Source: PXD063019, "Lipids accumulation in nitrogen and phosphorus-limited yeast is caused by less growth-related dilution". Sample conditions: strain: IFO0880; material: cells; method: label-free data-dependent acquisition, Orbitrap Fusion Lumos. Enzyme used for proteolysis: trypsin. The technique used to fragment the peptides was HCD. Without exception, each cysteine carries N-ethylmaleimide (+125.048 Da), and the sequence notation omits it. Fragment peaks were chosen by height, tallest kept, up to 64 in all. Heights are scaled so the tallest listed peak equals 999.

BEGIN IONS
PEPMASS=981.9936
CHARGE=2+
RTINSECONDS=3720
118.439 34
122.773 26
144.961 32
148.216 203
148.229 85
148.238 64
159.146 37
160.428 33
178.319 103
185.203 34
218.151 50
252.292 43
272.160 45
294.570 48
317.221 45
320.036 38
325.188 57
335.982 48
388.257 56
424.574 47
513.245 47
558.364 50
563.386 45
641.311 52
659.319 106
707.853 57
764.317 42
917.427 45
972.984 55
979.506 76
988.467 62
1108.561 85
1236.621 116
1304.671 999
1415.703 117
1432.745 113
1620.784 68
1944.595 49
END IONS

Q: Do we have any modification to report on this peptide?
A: None to report.

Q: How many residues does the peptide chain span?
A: It contains 19 residues.

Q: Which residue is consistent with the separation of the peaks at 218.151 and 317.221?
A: The gap is 99.070, which matches valine (V), residue mass 99.068.

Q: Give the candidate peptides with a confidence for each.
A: LASAGMQPVEYEEGLAVAK (secure)

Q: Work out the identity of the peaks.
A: 218.151 is y2, 272.160 is b3, 317.221 is y3, 325.188 is b4-18, 388.257 is y4, 513.245 is b6-18, 558.364 is y6, 641.311 is b7-18, 659.319 is b7, 707.853 is y13-18^2, 972.984 is precursor-18^2, 979.506 is y9, 1108.561 is y10, 1304.671 is y12, 1415.703 is y13-17, 1432.745 is y13, 1620.784 is y15

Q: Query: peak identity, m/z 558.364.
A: m/z 558.364 is identified as y6, representing the last 6 residues (GLAVAK), charge 1+.

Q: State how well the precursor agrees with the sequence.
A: Calculated m/z 981.9957 implies an error of -2.1 ppm.